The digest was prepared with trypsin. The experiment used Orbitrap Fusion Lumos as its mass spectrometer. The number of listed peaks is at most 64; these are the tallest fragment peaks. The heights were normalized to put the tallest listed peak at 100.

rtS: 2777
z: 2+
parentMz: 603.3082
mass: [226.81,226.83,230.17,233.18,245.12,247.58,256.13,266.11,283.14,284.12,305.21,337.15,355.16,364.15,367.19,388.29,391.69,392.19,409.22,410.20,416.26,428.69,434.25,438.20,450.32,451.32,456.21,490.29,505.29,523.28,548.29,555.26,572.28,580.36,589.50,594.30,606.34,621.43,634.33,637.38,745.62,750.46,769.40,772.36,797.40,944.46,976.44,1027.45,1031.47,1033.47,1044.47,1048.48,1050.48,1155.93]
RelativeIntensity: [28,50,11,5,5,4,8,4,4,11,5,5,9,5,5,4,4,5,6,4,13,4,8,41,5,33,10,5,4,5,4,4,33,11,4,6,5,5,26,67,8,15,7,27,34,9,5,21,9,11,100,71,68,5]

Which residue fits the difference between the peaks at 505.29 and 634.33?
That is a gap of 129.04, so it matches glutamate (E) (residue mass 129.04).

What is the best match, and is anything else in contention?
(tmtpro)-EAEYFSR
Conf.: 0.98

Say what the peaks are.
y2-NH3 245.12
intact tag 305.21
int(AEY) 364.15
y3-NH3 392.19
y3 409.22
b1 434.25
b2 505.29
y4-NH3 555.26
y4 572.28
parent-H2O++ 594.30
a3 606.34
b3 634.33
a4 769.40
y6 772.36
b4 797.40
b5 944.46

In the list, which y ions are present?
y3, y4 and y6.